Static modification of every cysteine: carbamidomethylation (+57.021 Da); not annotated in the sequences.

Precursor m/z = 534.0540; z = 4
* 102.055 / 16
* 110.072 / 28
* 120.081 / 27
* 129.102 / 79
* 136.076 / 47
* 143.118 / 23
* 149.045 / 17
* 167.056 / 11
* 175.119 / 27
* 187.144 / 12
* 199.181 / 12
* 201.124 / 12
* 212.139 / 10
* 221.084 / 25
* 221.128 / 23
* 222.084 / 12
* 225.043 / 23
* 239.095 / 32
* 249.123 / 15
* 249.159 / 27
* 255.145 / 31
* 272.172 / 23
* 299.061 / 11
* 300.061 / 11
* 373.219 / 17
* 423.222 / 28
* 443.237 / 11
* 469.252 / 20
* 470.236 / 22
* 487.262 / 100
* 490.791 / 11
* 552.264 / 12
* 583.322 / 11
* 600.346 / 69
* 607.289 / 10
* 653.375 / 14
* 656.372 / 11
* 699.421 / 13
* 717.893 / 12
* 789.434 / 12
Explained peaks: y1 +R 175.119, y2 +P 272.172, y3 +T 373.219, y4 +N 487.262, y5 +I 600.346, y6 +V 699.421, b9²⁺ 490.791, b12²⁺ +PID 653.375, b13²⁺ +E 717.893, y2-NH3 255.145, y4-H2O 469.252, y4-NH3 470.236, y5-NH3 583.322, int(LS) 201.124, int(PPID) 423.222, int(PPIDE) 552.264, E immonium 102.055
Likeliest peptide: KLLSKEPSPPIDEVINTPR
Reliability: 0.90
Lower-ranked matches: none found
Mods: none
Molecular formula: C95H161N25O30
Calculated mass: 2132.1841 Da
Bonds covered: 8 of 18
Protein: Importin subunit alpha-7 (KPNA6, O60684)
Position in protein: 106-124
Species: Homo sapiens
Stretches of unproven order: K1-P9, P10-D12

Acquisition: The biological material was derived from Homo sapiens. The protein sample was treated with trypsin for digestion. Precursor fragmentation: HCD.